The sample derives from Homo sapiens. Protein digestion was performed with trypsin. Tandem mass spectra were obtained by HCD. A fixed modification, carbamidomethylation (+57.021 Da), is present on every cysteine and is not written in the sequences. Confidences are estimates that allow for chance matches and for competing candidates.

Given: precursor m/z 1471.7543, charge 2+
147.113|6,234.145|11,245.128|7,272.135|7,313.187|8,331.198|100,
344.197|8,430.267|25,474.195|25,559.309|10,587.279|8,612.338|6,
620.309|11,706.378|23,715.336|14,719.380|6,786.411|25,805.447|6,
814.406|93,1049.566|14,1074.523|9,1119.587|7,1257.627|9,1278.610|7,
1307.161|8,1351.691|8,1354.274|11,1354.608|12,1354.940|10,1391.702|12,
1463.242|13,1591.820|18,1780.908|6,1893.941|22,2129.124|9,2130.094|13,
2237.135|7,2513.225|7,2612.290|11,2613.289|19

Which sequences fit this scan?
RDSDIQVPYGFLTVSTNPFVFEVPSK [99%]

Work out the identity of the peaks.
y1: 147.113
y2: 234.145
y3: 331.198
y4: 430.267
y5: 559.309
y6: 706.378
y7: 805.447
y9: 1049.566
y12: 1351.691
b2: 272.135
b4: 474.195
b5: 587.279
b6: 715.336
b7: 814.406
b9: 1074.523
b11: 1278.610
b12: 1391.702
b14: 1591.820
b17: 1893.941
b20: 2237.135
b22: 2513.225
b23: 2612.290
y3-H2O: 313.187
a7: 786.411
parent-NH3²⁺: 1463.242
int PF: 245.128
int PFV: 344.197
int PFVFE: 620.309
int PFVFEV: 719.380
b23 isotope: 2613.289

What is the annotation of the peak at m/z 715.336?
m/z 715.336 = b6; the first 6 residues (RDSDIQ), charge 1+.